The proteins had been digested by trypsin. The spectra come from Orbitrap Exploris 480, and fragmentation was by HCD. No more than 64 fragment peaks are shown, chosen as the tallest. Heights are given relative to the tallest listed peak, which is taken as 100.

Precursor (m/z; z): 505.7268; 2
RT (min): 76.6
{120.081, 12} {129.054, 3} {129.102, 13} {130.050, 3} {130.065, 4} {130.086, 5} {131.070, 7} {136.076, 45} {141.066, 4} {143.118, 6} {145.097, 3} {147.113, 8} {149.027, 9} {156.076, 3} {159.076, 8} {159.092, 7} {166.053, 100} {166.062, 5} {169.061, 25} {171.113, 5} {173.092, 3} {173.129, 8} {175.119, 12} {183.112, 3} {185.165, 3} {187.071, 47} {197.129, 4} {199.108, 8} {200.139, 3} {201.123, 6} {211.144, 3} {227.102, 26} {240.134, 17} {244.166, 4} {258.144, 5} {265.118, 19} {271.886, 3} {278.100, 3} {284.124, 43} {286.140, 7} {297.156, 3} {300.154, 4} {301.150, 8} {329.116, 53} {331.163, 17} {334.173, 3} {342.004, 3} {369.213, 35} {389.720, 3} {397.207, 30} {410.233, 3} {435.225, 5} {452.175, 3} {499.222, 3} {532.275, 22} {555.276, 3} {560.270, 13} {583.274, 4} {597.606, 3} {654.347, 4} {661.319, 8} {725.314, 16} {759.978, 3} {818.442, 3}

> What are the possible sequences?
EGVPEGLYM(+15.99)
Est. probability: 0.95

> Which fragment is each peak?
ion	m/z
y1	166.053
y2	329.116
b2	187.071
imm Y	136.076
int(PEG)	284.124
int(PEGL)	397.207
int(PE)	227.102
b2-H2O	169.061
y2-CH4SO	265.118
y6	725.314
int(PEGLY)	560.270
a2	159.076
int(PE-CO)	199.108
y6-CH4SO	661.319
b3	286.140
int(GL-CO)	143.118
int(GL)	171.113
y4-CH4SO	435.225
a3	258.144
int(EGL)	300.154
int(VP)	197.129
y4	499.222
int(GLY)	334.173

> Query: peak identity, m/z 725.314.
The peak at m/z 725.314 is assigned to y6, which represents the last 6 residues (PEGLYM), charge 1+.

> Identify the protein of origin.
AAA+ ATPase domain-containing protein (AXG93_1952s1040, A0A176WL91), residues 436 to 444.

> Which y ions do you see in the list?
y1, y2, y4 and y6.